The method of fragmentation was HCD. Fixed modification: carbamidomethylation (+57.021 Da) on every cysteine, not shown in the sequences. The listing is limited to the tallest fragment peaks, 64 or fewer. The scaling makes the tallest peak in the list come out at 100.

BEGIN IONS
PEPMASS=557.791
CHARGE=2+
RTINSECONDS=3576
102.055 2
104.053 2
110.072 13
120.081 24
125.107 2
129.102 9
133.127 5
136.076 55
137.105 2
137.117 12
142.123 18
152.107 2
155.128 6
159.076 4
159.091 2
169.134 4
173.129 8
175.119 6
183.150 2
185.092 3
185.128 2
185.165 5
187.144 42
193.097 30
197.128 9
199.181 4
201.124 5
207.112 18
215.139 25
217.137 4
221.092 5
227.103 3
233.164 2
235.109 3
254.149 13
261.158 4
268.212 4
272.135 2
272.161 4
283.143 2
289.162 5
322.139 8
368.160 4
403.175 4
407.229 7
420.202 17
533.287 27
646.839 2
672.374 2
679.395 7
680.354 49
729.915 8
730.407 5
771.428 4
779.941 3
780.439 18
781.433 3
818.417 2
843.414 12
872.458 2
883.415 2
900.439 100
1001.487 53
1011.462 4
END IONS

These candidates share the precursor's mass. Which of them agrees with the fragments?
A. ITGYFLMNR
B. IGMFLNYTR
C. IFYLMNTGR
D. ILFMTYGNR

The answer is A.

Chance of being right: 99%
Matched peaks: y1 (175.119), y2 (289.162), y3 (420.202), y4 (533.287), y5 (680.354), y6 (843.414), y7 (900.439), y8 (1001.487), b2 (215.139), b3 (272.161), y2-NH3 (272.135), y3-NH3 (403.175), y7-NH3 (883.415), b2-H2O (197.128), b3-H2O (254.149), a2 (187.144), TG internal (159.076), GY-CO internal (193.097), GY internal (221.092), FL-CO internal (233.164), FL internal (261.158), TGY internal (322.139), GYF internal (368.160), immonium M (104.053), immonium F (120.081), immonium Y (136.076)